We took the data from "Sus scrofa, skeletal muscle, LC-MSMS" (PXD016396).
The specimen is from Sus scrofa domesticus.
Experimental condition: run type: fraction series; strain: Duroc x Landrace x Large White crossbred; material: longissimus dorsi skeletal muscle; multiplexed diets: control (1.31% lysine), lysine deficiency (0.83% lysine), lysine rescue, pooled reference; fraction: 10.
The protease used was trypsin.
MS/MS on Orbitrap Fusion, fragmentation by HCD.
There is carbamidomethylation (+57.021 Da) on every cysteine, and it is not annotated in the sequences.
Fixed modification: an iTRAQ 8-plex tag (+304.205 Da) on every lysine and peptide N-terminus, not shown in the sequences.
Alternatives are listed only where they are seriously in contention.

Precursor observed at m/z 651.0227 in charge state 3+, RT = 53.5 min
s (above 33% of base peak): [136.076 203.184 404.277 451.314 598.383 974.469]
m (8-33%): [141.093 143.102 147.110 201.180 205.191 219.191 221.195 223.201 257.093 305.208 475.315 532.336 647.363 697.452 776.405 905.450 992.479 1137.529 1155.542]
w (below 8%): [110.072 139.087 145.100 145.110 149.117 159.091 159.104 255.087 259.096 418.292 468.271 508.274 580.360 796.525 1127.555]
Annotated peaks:
| m/z | ion |
|---|---|
| 451.31 | y1 |
| 598.38 | y2 |
| 697.45 | y3 |
| 796.53 | y4 |
| 404.28 | b1 |
| 475.32 | b2 |
| 532.34 | b3 |
| 647.36 | b4 |
| 776.41 | b5 |
| 905.45 | b6 |
| 992.48 | b7 |
| 1155.54 | b8 |
| 974.47 | b7-H2O |
| 1137.53 | b8-H2O |
| 136.08 | Y immonium |
Candidates, best first: {"VAGDEESYVVFK": "99%"}
PTMs: only the fixed ones
Formula: C75[13C]14H139N19[15N]2O27
Monoisotopic mass: 1950.0560 Da
Mass error: -5.0 ppm
Matched intensity: 63%
Measured neutral mass: 1950.046 Da
Specificity: one end was not made by the enzyme
Residues whose order the peaks leave open: none